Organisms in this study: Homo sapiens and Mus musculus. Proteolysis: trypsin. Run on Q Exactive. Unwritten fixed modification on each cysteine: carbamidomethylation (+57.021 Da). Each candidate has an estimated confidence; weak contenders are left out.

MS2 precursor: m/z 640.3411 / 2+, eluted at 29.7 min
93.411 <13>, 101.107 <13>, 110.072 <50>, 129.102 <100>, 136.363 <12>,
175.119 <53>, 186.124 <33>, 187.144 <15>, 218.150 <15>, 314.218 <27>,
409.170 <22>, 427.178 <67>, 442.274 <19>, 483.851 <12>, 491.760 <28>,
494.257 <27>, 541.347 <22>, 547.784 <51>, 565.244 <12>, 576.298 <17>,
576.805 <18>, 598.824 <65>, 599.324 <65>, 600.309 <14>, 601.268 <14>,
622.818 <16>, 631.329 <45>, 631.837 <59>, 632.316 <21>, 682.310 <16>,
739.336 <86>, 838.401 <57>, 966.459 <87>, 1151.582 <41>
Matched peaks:
a1+: 101.107
y1+: 175.119
b2+: 186.124
b3+: 314.218
b5+: 442.274
b6+: 541.347
y11++: 547.784
y12++: 576.298
y12++ isotope: 576.805
prec-H2O++: 631.329
prec-NH3++: 631.837
y6+: 682.310
y7+: 739.336
y8+: 838.401
y10+: 966.459
y12+: 1151.582
Peptide call: KGKGAVGAYGSER
Conf.: 99%
Competing matches: n/a
Intensity explained: 53%; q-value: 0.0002